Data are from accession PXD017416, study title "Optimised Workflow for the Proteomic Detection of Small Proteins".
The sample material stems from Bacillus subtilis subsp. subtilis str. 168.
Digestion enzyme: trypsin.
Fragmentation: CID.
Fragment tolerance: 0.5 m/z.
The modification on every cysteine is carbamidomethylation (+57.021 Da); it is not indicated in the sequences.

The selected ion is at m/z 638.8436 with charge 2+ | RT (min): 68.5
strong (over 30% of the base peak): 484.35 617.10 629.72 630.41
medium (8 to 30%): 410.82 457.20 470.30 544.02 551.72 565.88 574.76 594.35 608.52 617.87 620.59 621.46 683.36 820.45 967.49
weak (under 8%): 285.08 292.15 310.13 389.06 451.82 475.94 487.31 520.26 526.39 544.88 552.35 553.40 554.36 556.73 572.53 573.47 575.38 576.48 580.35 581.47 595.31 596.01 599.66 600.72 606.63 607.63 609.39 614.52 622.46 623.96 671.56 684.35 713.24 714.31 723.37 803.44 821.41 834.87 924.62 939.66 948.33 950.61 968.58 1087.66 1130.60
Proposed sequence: [+43.0058]-LRQIEHFYK 70%
Neutral mass: 1275.673 Da
Peak identities: y2+ at 310.13; y3+ at 457.20; y4+ at 594.35; y5+ at 723.37; b4+ at 554.36; b5+ at 683.36; b6+ at 820.45; b6++ at 410.82; b7+ at 967.49; b7++ at 484.35; b8+ at 1130.60; b8++ at 565.88; y2-H2O+ at 292.15; b6-NH3+ at 803.44; precursor-H2O++ at 629.72; y4+ isotope at 595.31; b5+ isotope at 684.35; b6+ isotope at 821.41; b7+ isotope at 968.58